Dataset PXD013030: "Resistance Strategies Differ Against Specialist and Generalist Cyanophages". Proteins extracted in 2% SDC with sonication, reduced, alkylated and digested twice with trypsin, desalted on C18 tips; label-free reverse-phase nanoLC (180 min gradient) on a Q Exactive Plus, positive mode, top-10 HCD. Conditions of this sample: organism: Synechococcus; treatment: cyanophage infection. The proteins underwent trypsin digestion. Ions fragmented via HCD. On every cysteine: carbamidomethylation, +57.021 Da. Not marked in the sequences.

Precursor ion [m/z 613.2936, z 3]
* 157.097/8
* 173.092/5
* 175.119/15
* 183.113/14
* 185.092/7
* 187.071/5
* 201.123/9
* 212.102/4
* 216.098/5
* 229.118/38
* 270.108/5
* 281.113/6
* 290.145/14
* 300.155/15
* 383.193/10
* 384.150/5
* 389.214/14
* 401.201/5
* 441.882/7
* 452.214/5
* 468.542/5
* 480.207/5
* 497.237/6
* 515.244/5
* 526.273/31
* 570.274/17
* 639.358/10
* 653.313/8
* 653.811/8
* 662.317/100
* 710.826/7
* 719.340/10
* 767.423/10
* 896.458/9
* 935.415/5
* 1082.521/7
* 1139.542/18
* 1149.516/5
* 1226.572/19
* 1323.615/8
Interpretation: LDATNPSGGEEQIHVDR - 0.99
PTMs: none
Chemical formula: C75H120N24O30
Calculated monoisotopic mass: 1836.8602 Da
Precursor mass error: -0.7 ppm
Intensity explained: 84%
Neutral mass: 1836.859 Da
Stretches of unproven order: L1-D2, G9-E10, E11-Q12
Fragment matches: y1 (175.119); y2 (290.145); y3 (389.214); y4 (526.273); y5 (639.358); y7 (896.458); y9 (1082.521); y10 (1139.542); y10(2+) (570.274); y11 (1226.572); y12(2+) (662.317); y13(2+) (719.340); b2 (229.118); b3 (300.155); b4 (401.201); b5 (515.244); y12-H2O(2+) (653.313); y13-NH3(2+) (710.826); b4-H2O (383.193); b5-H2O (497.237); a2 (201.123); int PS-CO (157.097); int AT (173.092); int PS (185.092); int DA (187.071); int NP (212.102); int TN (216.098); y12-H2O(2+)+i (653.811)